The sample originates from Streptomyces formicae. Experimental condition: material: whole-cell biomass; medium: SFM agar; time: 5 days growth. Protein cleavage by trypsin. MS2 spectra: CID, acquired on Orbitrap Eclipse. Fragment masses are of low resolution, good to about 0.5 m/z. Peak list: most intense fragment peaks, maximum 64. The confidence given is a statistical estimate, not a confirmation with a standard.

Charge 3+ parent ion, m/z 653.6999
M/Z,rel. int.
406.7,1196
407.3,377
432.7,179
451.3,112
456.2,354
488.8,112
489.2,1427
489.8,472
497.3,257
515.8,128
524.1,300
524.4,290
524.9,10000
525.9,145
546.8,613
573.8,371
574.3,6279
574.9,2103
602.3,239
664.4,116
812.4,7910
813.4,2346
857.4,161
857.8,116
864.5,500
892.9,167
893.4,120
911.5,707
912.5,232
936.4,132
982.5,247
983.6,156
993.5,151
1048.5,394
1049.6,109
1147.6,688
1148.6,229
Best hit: (tmtpro)-FPDAELAVPIDQLAR, probability 0.90
Precursor mass error: -1.0 ppm | Intensity explained: 84% | Cleavages seen: 5 of 14 | Species: Streptomyces formicae | Precursor neutral mass: 1958.078 Da
Ion assignments: y7 2+ 406.7; y8 2+ 456.2; b6 2+ 489.2; b7 2+ 524.9; b8 2+ 574.3; y5 602.3; y7 812.4; y7 M+1 813.4; b5 864.5; y8 911.5; y8 M+1 912.5; y9 982.5; y9 M+1 983.6; b7 1048.5; b7 M+1 1049.6; b8 1147.6; b8 M+1 1148.6